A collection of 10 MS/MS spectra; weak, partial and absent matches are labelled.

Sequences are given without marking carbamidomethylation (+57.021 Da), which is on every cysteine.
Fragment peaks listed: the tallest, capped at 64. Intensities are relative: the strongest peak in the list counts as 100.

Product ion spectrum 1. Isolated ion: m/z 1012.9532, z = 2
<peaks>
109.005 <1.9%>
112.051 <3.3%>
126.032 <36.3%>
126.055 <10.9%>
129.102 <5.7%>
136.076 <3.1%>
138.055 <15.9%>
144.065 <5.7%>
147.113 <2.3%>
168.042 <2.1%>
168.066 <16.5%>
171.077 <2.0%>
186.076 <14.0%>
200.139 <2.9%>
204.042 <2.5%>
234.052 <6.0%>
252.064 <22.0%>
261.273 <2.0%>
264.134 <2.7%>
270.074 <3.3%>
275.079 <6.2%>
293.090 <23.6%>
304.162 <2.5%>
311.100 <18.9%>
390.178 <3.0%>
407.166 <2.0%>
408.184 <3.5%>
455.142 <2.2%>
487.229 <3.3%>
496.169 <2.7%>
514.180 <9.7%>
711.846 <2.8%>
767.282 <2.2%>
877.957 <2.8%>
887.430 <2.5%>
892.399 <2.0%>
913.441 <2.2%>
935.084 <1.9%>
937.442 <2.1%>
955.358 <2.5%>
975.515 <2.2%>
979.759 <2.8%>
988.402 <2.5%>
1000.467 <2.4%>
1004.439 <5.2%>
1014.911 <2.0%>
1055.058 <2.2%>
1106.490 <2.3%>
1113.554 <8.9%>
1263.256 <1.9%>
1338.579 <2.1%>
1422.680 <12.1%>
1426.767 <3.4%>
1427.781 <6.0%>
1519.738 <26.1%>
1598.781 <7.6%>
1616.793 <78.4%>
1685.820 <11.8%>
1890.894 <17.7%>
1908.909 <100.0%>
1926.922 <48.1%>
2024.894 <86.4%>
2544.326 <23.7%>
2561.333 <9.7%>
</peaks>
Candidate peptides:
1. GPSS(+79.97)PPPPDLSHLTEEER (prob. 90%)
Order taken from the database: G1-S3, P7-D9, H12-E16, E17-R18
Ions assigned:
y2+: 304.16
y7+: 913.44
y8+: 1000.47
y9+: 1113.55
y12+: 1422.68
y12++: 711.85
y13+: 1519.74
y14+: 1616.79
y15++: 892.40
y14-H2O+: 1598.78
y15-H3PO4+: 1685.82
b5-H3PO4+: 408.18
precursor-NH3++: 1004.44
precursor+: 2024.89

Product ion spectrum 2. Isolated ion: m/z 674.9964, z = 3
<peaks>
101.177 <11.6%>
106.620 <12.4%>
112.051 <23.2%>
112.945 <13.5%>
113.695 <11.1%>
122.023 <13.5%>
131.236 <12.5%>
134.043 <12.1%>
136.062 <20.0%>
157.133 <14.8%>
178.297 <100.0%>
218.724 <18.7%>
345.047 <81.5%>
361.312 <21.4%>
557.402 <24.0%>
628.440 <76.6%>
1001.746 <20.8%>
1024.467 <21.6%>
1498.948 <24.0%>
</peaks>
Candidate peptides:
1. (+42.01)-SS(+79.97)PSRDQESDALALLALK (prob. 35%)
2. (+42.01)-SSPS(+79.97)RDQESDALALLALK (prob. 10%)
3. (+42.01)-SSPSRDQES(+79.97)DALALLALK (prob. 10%)
4. (+42.01)-S(+79.97)SPSRDQESDALALLALK (prob. 5%)
5. another sequence or form (prob. 40%)
Same sequence; the site is what is uncertain.
Ions assigned under the best match:
y5+: 557.40
y6+: 628.44

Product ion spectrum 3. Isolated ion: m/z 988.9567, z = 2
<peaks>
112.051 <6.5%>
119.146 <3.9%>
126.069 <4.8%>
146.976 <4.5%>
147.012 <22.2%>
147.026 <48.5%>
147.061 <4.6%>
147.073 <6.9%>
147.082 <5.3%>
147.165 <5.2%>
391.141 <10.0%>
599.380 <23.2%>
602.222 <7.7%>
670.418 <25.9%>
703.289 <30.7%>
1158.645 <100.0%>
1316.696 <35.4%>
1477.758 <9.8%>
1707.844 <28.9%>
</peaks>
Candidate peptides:
1. ATT(+79.97)FCGTPDYIAPEILK (prob. 45%)
2. AT(+79.97)TFCGTPDYIAPEILK (prob. 35%)
3. ATTFCGT(+79.97)PDYIAPEILK (prob. 5%)
Same sequence; the site is what is uncertain.
Ions assigned under the best match:
y5+: 599.38
y6+: 670.42
y10+: 1158.65
y12+: 1316.70

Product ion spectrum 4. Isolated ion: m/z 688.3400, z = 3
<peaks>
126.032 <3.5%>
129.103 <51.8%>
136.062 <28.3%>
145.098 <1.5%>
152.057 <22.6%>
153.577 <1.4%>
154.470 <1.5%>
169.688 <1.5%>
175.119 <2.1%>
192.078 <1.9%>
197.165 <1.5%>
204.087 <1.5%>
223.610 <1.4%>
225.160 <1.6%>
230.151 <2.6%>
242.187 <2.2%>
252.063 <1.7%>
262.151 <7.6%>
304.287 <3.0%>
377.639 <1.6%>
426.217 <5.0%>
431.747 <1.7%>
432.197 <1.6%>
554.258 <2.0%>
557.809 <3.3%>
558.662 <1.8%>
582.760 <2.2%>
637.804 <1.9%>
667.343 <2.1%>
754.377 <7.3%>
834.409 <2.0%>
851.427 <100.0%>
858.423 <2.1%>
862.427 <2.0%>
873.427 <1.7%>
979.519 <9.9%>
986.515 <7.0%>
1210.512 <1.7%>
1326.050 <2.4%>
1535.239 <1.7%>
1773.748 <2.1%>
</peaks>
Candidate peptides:
1. KIS(+79.97)TESETKKPSIYESR (prob. 50%)
2. KISTES(+79.97)ETKKPSIYESR (prob. 20%)
3. KIST(+79.97)ESETKKPSIYESR (prob. 15%)
4. KISTESET(+79.97)KKPSIYESR (prob. 15%)
Same sequence; the site is what is uncertain.
Ions assigned under the best match:
y1+: 175.12
y2+: 262.15
y4+: 554.26
y5+: 667.34
y6+: 754.38
y7+: 851.43
y7++: 426.22
y8+: 979.52
b2+: 242.19
y15-H3PO4++: 862.43
b2-NH3+: 225.16
b8-H3PO4+: 858.42
b9-H3PO4+: 986.52
b10-H3PO4++: 557.81
int TK: 230.15

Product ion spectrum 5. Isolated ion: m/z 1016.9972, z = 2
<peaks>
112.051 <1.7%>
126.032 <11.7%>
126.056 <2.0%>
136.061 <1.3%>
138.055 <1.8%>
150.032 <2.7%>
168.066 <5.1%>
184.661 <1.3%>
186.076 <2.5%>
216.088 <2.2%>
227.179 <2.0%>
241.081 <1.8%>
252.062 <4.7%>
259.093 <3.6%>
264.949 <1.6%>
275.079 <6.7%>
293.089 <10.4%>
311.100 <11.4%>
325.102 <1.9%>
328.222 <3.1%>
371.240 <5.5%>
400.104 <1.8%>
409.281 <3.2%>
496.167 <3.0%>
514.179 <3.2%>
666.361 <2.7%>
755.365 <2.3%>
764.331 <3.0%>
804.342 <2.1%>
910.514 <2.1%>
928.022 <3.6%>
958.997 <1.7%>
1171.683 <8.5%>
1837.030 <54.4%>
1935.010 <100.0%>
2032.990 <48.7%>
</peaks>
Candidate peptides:
1. IITVPVERPPS(+79.97)PES(+79.97)PVR (prob. 90%)
Order taken from the database: V4-S11, P12-S14, P15-R17
Ions assigned:
y3+: 371.24
y6+: 764.33
b2+: 227.18
b3+: 328.22
y6-H3PO4+: 666.36
b4-H2O+: 409.28
b11-H3PO4+: 1171.68
precursor+: 2032.99

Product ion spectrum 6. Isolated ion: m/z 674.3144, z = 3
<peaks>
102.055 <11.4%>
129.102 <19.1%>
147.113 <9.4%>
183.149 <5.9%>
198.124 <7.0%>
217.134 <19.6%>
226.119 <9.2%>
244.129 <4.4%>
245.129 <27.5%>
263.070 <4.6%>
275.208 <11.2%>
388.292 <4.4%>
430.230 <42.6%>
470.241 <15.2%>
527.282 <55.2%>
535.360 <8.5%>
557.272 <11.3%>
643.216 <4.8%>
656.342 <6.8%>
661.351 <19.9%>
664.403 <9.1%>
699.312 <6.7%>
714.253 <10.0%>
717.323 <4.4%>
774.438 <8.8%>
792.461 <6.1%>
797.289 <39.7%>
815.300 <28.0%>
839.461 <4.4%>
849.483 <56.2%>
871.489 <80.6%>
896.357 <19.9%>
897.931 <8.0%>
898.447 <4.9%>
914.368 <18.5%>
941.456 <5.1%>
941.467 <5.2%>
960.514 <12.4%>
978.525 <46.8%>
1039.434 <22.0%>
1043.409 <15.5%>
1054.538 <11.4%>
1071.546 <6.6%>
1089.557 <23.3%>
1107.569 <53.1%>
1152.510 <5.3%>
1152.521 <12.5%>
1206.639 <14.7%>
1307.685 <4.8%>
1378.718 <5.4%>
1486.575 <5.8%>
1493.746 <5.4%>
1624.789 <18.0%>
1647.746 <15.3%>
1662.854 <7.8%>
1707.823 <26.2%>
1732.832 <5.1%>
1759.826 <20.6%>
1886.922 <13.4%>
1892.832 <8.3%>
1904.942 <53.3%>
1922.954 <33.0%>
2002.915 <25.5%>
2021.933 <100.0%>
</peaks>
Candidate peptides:
1. KS(+79.97)TMDATVEEGQEFIKK (prob. 80%)
2. KST(+79.97)MDATVEEGQEFIKK (prob. 15%)
Same sequence; the site is what is uncertain.
Ions assigned under the best match:
y1+: 147.11
y2+: 275.21
y3+: 388.29
y4+: 535.36
y5+: 664.40
y6+: 792.46
y7+: 849.48
y8+: 978.53
y9+: 1107.57
y10+: 1206.64
y11+: 1307.69
y12+: 1378.72
y13+: 1493.75
y14+: 1624.79
y16+: 1892.83
b5+: 643.22
b6+: 714.25
b7+: 815.30
b8+: 914.37
b9+: 1043.41
b13+: 1486.58
y1-H2O+: 129.10
y8-H2O+: 960.51
y9-H2O+: 1089.56
y15-H2O+: 1707.82
y16-H3PO4++: 897.93
b2-H3PO4+: 198.12
b7-H3PO4+: 717.32
b7-H2O+: 797.29
b8-H2O+: 896.36
immonium E: 102.06

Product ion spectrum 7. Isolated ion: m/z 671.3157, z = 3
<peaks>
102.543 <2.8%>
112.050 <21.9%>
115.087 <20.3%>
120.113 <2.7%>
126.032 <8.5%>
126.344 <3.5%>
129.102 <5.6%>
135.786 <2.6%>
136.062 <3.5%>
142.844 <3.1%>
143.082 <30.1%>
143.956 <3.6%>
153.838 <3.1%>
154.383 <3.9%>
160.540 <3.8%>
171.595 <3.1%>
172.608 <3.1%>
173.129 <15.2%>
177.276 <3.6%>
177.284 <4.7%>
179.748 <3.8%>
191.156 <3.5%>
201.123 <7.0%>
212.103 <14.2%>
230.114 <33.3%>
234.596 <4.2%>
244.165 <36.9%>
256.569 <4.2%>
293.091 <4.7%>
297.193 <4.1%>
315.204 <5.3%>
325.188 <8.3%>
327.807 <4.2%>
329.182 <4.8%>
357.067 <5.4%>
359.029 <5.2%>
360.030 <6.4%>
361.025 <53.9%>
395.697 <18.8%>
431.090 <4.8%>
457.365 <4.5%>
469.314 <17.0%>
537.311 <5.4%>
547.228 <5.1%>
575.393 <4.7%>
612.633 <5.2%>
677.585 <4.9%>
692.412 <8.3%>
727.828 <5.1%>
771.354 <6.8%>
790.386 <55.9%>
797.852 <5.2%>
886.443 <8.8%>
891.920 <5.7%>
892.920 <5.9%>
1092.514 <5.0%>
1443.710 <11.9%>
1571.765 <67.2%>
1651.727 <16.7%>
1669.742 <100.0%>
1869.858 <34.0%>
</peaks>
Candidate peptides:
1. AASLGASTSSSSNTPGS(+79.97)PKPK (prob. 90%)
Order taken from the database: G5-A6, T8-S11, S12-T14, P15-S17, P18-K19, P20-K21
Ions assigned:
y2+: 244.17
y4+: 469.31
y7+: 790.39
y7++: 395.70
y10+: 1092.51
y14++: 727.83
y15++: 771.35
y17+: 1669.74
y18++: 891.92
y19+: 1869.86
b2+: 143.08
b3+: 230.11
y1-H2O+: 129.10
y7-H3PO4+: 692.41
y15-H3PO4+: 1443.71
y17-H3PO4+: 1571.77
y17-H2O+: 1651.73
y19-H3PO4++: 886.44
b3-H2O+: 212.10
b4-H2O+: 325.19
a2+: 115.09
int SL-CO: 173.13
int SL: 201.12
int ASLG: 329.18
int PGS(+79.97)PK: 547.23

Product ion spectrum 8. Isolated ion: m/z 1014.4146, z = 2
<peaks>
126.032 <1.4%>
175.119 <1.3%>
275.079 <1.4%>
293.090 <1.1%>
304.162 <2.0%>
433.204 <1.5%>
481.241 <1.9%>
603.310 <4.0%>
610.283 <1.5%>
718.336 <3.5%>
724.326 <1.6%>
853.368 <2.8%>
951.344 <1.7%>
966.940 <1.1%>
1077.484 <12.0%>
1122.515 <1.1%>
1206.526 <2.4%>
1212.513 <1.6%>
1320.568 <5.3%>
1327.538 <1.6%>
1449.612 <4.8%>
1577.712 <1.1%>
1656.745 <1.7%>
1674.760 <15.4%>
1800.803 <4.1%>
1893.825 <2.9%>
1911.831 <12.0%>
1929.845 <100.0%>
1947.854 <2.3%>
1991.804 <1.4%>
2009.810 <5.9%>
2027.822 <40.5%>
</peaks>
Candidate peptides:
1. (+42.01)-SGS(+79.97)PKENEPFDDAVEER (prob. 60%)
2. (+42.01)-S(+79.97)GSPKENEPFDDAVEER (prob. 35%)
Same sequence; the site is what is uncertain.
Ions assigned under the best match:
y1+: 175.12
y2+: 304.16
y3+: 433.20
y5+: 603.31
y6+: 718.34
y9+: 1077.48
y10+: 1206.53
y11+: 1320.57
y12+: 1449.61
y13+: 1577.71
y14+: 1674.76
b8+: 951.34
y14-H2O+: 1656.75
y16-H3PO4+: 1800.80
b5-H3PO4+: 481.24
b6-H3PO4+: 610.28
b7-H3PO4+: 724.33
b8-H3PO4+: 853.37
b11-H3PO4+: 1212.51
b12-H3PO4+: 1327.54
precursor+: 2027.82

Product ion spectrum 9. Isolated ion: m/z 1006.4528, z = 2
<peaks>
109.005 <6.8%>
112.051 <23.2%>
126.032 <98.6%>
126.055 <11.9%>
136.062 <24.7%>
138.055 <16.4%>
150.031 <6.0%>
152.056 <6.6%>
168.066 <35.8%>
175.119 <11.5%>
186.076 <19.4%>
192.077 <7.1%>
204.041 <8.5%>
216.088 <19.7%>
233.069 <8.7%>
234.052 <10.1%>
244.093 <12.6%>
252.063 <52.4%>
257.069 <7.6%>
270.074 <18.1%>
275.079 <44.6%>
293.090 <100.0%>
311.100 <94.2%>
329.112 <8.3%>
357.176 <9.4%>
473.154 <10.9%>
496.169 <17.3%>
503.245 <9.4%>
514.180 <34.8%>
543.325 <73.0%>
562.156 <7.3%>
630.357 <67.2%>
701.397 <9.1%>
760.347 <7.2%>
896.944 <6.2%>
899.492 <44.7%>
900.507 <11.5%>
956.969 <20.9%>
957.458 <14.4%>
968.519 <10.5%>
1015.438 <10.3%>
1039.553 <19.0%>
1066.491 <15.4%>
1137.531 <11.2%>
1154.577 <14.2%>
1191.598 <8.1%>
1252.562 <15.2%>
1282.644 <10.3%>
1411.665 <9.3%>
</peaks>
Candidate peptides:
1. SSSLQEQDAS(+79.97)PTASPGTIR (prob. 99%)
Order taken from the database: S1-Q5, E6-Q7, P11-T12, P15-I18
Ions assigned:
y1+: 175.12
y5+: 543.33
y6+: 630.36
y7+: 701.40
y9+: 899.49
y10+: 1066.49
y11+: 1137.53
y12+: 1252.56
b5+: 503.25
b7+: 760.35
y10-H3PO4+: 968.52
y11-H3PO4+: 1039.55
y12-H3PO4+: 1154.58
y13-H3PO4+: 1282.64
b3-H2O+: 244.09
b4-H2O+: 357.18
b10-H3PO4+: 1015.44
precursor-H3PO4++: 957.46

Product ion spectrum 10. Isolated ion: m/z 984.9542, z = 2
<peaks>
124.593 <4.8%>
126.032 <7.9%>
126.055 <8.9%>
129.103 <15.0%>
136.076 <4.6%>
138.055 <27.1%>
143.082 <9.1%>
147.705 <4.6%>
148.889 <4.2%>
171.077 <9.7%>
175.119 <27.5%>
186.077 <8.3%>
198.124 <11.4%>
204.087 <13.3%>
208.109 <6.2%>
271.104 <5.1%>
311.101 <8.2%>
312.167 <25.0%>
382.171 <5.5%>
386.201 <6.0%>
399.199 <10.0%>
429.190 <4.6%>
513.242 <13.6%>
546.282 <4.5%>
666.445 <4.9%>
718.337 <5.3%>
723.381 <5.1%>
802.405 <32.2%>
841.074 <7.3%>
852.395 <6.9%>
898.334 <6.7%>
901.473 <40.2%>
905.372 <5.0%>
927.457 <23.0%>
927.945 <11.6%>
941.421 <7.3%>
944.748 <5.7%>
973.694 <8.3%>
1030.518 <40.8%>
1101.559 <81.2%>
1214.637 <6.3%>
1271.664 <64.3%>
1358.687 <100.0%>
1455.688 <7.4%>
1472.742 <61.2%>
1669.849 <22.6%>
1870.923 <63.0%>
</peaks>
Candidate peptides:
1. SNS(+79.97)KNSGLAEVQQEIER (prob. 50%)
2. S(+79.97)NSKNSGLAEVQQEIER (prob. 50%)
Same sequence; the site is what is uncertain.
Ions assigned under the best match:
y1+: 175.12
y4+: 546.28
y6+: 802.41
y7+: 901.47
y8+: 1030.52
y9+: 1101.56
y10+: 1214.64
y11+: 1271.66
y12+: 1358.69
y13+: 1472.74
y16++: 941.42
y13-NH3+: 1455.69
y15-H3PO4+: 1669.85
b3-H3PO4+: 271.10
b4-H3PO4+: 399.20
b5-H3PO4+: 513.24

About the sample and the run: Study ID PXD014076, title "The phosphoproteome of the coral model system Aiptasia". Taxon: Exaiptasia diaphana. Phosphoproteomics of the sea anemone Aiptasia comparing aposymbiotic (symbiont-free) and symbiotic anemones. Digestion was done with trypsin. Processing: isotope clusters collapsed and converted to charge 1; other peaks left as measured.